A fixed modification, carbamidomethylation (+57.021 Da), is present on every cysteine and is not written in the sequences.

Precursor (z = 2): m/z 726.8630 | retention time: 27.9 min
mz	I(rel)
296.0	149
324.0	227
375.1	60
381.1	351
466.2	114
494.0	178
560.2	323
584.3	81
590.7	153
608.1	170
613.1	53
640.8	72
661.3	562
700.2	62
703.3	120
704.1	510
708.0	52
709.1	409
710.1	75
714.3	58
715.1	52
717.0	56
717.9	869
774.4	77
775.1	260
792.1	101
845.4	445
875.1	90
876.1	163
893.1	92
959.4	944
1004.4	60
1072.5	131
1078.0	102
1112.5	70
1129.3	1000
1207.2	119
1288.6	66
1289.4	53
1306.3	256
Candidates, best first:
1. CYGLNLATGQEVK (very high, 99%)
Modifications: only the fixed ones; Elemental formula: C62H101N17O21S; Precursor error: +2.5 ppm; Share of listed intensity explained: 85%; Backbone bonds with an ion: 9 of 12; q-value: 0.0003; Protein match: DNA-directed RNA polymerase subunit beta' (rpoC, B2UQY1); Residues: 900-912; Order not shown by the fragments: C1-Y2, L6-A7, G9-Q10
Fragment ions:
- y3+, 375.1
- y5+, 560.2
- y6+, 661.3
- y8+, 845.4
- y9+, 959.4
- y10+, 1072.5
- y11+, 1129.3
- b2+, 324.0
- b3+, 381.1
- b4+, 494.0
- b5+, 608.1
- b7+, 792.1
- b8+, 893.1
- b11+, 1207.2
- b12+, 1306.3
- y7-H2O+, 714.3
- y11-NH3+, 1112.5
- b6-H2O+, 703.3
- b6-NH3+, 704.1
- b7-H2O+, 774.4
- b7-NH3+, 775.1
- b8-H2O+, 875.1
- b8-NH3+, 876.1
- b12-H2O+, 1288.6
- a2+, 296.0
- a4+, 466.2
- precursor-H2O++, 717.9

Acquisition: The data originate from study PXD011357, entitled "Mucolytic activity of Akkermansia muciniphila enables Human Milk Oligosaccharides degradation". Derived from Akkermansia muciniphila ATCC BAA-835. Cell pellets lysed in SDS/DTT buffer by sonication; 40 µg protein run on a Bis-Tris gel, each lane cut into 3 slices, in-gel trypsin digestion; nLC-MS/MS on LTQ-Orbitrap XL, MaxQuant label-free quantification. Protease used: trypsin. Precursor fragmentation: CID. Fragment tolerance: 0.5 m/z.